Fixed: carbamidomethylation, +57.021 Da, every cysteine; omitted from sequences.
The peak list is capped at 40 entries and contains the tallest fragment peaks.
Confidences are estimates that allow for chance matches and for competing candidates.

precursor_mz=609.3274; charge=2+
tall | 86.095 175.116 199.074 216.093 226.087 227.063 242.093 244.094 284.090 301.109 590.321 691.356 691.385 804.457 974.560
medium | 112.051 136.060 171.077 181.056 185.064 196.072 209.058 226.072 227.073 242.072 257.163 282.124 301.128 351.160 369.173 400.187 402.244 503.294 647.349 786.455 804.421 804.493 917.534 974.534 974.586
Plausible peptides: {"NEGILTSTGAVR": "secure"}
Calculated monoisotopic mass: 1216.6412 Da | Bonds covered: 8 of 11 | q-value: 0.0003 | Protein's organism: Bacillus subtilis | Observed mass: 1216.640 Da | Residues the ladder does not order: N1-E2, G9-V11
Fragment ions: [(86.095, "Imm-L/I"), (175.116, "y1"), (226.087, "b2-H2O"), (227.063, "b2-NH3"), (244.094, "b2"), (257.163, "y2-NH3"), (284.090, "b3-NH3"), (301.109, "b3"), (402.244, "y4"), (503.294, "y5"), (590.321, "y6"), (691.385, "y7"), (786.455, "y8-H2O"), (804.457, "y8"), (917.534, "y9"), (974.560, "y10")]

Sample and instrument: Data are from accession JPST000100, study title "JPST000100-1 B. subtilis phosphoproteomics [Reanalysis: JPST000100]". The sample was taken from Bacillus subtilis. Experimental condition: extract: phosphopeptide enrichment. Digest: trypsin. Instrument of acquisition: TripleTOF 5600.